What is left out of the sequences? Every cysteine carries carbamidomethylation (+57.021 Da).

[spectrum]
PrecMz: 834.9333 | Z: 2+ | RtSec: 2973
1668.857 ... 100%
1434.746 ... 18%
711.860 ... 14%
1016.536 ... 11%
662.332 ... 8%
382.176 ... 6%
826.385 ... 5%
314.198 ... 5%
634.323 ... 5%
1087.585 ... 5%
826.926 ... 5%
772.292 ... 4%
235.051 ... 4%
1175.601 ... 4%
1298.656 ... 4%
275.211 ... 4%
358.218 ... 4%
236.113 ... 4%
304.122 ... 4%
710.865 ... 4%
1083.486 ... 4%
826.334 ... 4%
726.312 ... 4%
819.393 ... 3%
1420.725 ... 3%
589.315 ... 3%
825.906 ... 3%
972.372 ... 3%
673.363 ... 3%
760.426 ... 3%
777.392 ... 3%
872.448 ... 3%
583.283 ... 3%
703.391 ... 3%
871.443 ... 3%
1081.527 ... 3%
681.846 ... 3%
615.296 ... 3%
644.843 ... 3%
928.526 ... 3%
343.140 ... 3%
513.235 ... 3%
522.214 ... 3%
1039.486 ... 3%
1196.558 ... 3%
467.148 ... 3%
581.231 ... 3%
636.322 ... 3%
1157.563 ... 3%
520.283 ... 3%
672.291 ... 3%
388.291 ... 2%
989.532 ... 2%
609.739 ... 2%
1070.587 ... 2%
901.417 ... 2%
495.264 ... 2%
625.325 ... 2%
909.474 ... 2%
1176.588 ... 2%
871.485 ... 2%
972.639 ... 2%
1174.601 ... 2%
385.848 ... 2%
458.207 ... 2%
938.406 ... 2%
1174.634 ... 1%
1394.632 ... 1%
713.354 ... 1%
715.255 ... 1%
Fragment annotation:
1668.857 precursor
1434.746 y12
1016.536 y8
382.176 b3
1087.585 y9
275.211 y2
760.426 y6
872.448 y7-NH3+i
871.443 y7-NH3
1157.563 y10-NH3
388.291 y3
495.264 b4
1174.601 y10
1394.632 b12
Leading candidate: SFFISAQQEQDLKK
Assignment confidence: very strong, 99%
Elemental formula: C75H117N19O24
Calculated mass: 1667.8519 Da
Precursor error: +0.1 ppm
Backbone bonds with an ion: 8 of 13
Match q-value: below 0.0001
Protein match: Lipoprotein-releasing system permease protein (SAMN05444388_101876, A0A1M5HIH5)
Taxon: Flavobacterium johnsoniae
Precursor neutral mass: 1667.852 Da
Order not shown by the fragments: S1-F2, E9-D11

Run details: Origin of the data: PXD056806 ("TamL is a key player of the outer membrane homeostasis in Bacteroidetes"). Taxon: Flavobacterium johnsoniae. Conditions of this sample: medium: CYE medium. The protease used was trypsin. The instrument in this experiment was timsTOF Pro.